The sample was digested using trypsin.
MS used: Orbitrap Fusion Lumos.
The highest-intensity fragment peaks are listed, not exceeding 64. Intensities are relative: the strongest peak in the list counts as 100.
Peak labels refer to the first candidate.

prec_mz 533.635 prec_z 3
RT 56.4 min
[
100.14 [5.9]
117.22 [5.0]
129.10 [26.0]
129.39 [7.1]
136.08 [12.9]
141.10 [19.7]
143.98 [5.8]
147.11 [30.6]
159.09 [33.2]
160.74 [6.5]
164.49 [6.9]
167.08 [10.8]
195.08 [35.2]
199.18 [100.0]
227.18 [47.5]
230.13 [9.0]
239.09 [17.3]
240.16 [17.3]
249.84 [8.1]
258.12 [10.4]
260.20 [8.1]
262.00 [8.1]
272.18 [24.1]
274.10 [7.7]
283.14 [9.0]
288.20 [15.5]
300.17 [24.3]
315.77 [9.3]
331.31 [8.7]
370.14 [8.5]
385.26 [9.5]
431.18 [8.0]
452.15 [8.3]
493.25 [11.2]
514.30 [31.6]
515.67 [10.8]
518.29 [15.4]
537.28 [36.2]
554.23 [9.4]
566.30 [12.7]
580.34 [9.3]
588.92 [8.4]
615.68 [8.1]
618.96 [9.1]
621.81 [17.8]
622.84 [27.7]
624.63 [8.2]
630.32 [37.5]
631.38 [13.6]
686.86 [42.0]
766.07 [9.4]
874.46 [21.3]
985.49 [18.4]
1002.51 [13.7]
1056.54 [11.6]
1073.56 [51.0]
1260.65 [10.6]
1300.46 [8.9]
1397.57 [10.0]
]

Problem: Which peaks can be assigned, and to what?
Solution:
y1 +K	147.11
y4 +DQK	518.29
y5 +L	631.38
y7 +NE	874.46
y8 +Q	1002.51
y9 +A	1073.56
y9^2+	537.28
y10^2+ +W	630.32
y11^2+ +L	686.86
b2 +LL	227.18
y1-H2O	129.10
y3-H2O	385.26
y8-NH3	985.49
y8-NH3^2+	493.25
y9-NH3	1056.54
y10-NH3^2+	621.81
a2	199.18
internal WA-CO	230.13
internal WA	258.12
internal LW-CO	272.18
internal LW	300.17
imm W	159.09

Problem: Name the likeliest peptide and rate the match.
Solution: LLLWAQNELDQKK
Match confidence: 99%
Other candidates: nothing close

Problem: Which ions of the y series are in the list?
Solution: y1, y4, y5, y7, y8, y9, y10 and y11.

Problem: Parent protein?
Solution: Glucose-induced degradation protein 8 homolog (GID8, Q9NWU2), residues 198 to 210.

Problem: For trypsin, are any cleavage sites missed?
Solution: Missed after K12; count 1.

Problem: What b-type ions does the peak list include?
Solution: b2.